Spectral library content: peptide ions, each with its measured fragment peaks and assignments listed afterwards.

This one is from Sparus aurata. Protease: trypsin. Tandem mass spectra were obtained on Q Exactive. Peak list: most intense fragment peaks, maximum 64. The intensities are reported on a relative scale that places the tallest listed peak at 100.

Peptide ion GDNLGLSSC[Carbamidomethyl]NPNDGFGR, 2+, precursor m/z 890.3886
(127.049, 4)
(129.101, 16)
(136.075, 9)
(144.331, 10)
(145.060, 5) [a(2)]
(147.112, 6)
(167.054, 5)
(169.132, 7)
(171.111, 7) [internal LG]
(173.054, 9) [b(2)]
(173.127, 8) [internal LS-CO]
(175.118, 9) [y(1)]
(183.974, 4)
(196.450, 9)
(200.138, 10) [internal NL-CO]
(201.122, 9) [internal LS]
(210.143, 5)
(228.133, 12) [internal NL]
(230.076, 4) [internal DN]
(232.139, 11) [y(2)]
(259.102, 7) [a(3)]
(269.086, 8) [b(3)-H2O]
(282.888, 7)
(285.154, 9) [internal NLG]
(287.097, 34) [b(3)]
(354.175, 5)
(355.159, 15)
(359.026, 10)
(372.185, 21)
(422.165, 6)
(429.205, 7) [a(5)]
(436.227, 72) [y(4)]
(440.175, 15) [b(5)-NH3]
(442.009, 7)
(455.202, 4)
(457.204, 8) [b(5)]
(464.174, 4)
(478.612, 5)
(525.265, 14)
(526.219, 5)
(551.254, 14) [y(5)]
(553.258, 21) [b(6)-NH3]
(570.283, 10) [b(6)]
(589.132, 4)
(639.304, 4) [b(7)-H2O]
(640.290, 10) [b(7)-NH3]
(737.379, 5)
(744.336, 7) [y(7)-H2O]
(762.348, 64) [y(7)]
(859.365, 7) [y(8)-NH3]
(860.455, 5)
(861.895, 5)
(872.486, 5)
(876.392, 20) [y(8)]
(945.930, 7)
(986.490, 6)
(1036.418, 26) [y(9)]
(1123.452, 46) [y(10)]
(1193.464, 9) [y(11)-NH3]
(1210.482, 100) [y(11)]
(1323.568, 21) [y(12)]
(1363.554, 8) [y(13)-NH3]
(1380.587, 57) [y(13)]
(1768.153, 8)
Reliability: 99%

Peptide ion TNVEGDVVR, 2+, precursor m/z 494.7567
(69.034, 1)
(69.045, 1)
(70.065, 2)
(72.081, 20) [imm V]
(74.060, 48) [a(1)]
(84.045, 7) [imm E-H2O]
(84.081, 1)
(86.097, 2)
(87.055, 4) [imm N]
(88.039, 3) [imm D]
(102.055, 3) [imm E]
(113.034, 7)
(119.081, 3)
(128.081, 1)
(129.065, 20)
(143.117, 6)
(144.076, 3)
(158.092, 2) [y(1)-NH3]
(169.096, 2)
(171.076, 11)
(171.112, 1)
(172.071, 9)
(175.118, 18) [y(1)]
(181.060, 8)
(186.123, 9) [internal NV-CO]
(187.143, 1)
(188.102, 10) [a(2)]
(198.086, 7) [b(2)-H2O]
(199.070, 10) [b(2)-NH3]
(201.122, 4) [internal VE-CO]
(214.117, 3) [internal NV]
(216.097, 100) [b(2)]
(229.117, 4) [internal VE]
(252.133, 3)
(257.159, 4) [y(2)-NH3]
(270.143, 28)
(272.123, 3) [internal GDV]
(274.186, 5) [y(2)]
(280.128, 1)
(287.170, 1) [a(3)]
(288.153, 3)
(297.154, 2) [b(3)-H2O]
(298.138, 6) [b(3)-NH3]
(302.097, 2) [internal EGD]
(315.164, 9) [b(3)]
(336.153, 2)
(355.159, 2)
(373.254, 22) [y(3)]
(381.174, 2)
(383.153, 2)
(399.185, 7)
(401.164, 3) [internal VEGD]
(427.180, 2) [b(4)-NH3]
(486.240, 2) [p-NH3^2+]
(488.280, 5) [y(4)]
(545.301, 59) [y(5)]
(656.332, 7) [y(6)-H2O]
(674.342, 53) [y(6)]
(773.410, 40) [y(7)]
(783.396, 2)
(819.368, 2)
(870.424, 2) [y(8)-NH3]
(887.452, 2) [y(8)]
(898.421, 2)
Reliability: 99%

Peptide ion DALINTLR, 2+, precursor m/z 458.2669
(69.070, 2)
(70.065, 21)
(72.081, 21)
(74.060, 2) [imm T]
(84.044, 3)
(84.081, 8)
(86.096, 100) [imm L/I]
(87.055, 5) [imm N]
(88.039, 4) [a(1)]
(101.071, 2)
(102.055, 4)
(104.053, 2)
(110.071, 7)
(112.086, 1) [imm R-NH3]
(115.086, 1)
(120.080, 8)
(127.086, 4)
(129.102, 7)
(130.085, 3)
(136.075, 4)
(141.065, 3)
(143.117, 2)
(147.112, 4)
(155.080, 3)
(157.133, 2) [internal AL-CO]
(158.091, 2) [y(1)-NH3]
(159.075, 21) [a(2)]
(169.060, 2) [b(2)-H2O]
(173.127, 3)
(175.118, 14) [y(1)]
(185.127, 1) [internal AL]
(187.070, 22) [b(2)]
(197.127, 3)
(199.179, 10) [internal LI-CO]
(201.122, 3)
(212.101, 4)
(216.096, 2) [internal NT]
(227.174, 3) [internal LI]
(228.133, 2) [internal IN]
(233.163, 2)
(237.132, 2)
(244.164, 2)
(255.132, 1)
(269.123, 1)
(271.174, 2) [y(2)-NH3]
(272.158, 2) [a(3)]
(288.201, 2) [y(2)]
(298.644, 2)
(300.153, 9) [b(3)]
(306.157, 1)
(329.178, 1) [internal INT]
(389.248, 4) [y(3)]
(404.222, 1)
(485.278, 1) [y(4)-H2O]
(486.262, 3) [y(4)-NH3]
(490.277, 1)
(503.290, 28) [y(4)]
(516.293, 11)
(556.315, 1)
(616.373, 26) [y(5)]
(630.335, 2)
(655.384, 2)
(688.427, 1)
(729.456, 8) [y(6)]
Reliability: 99%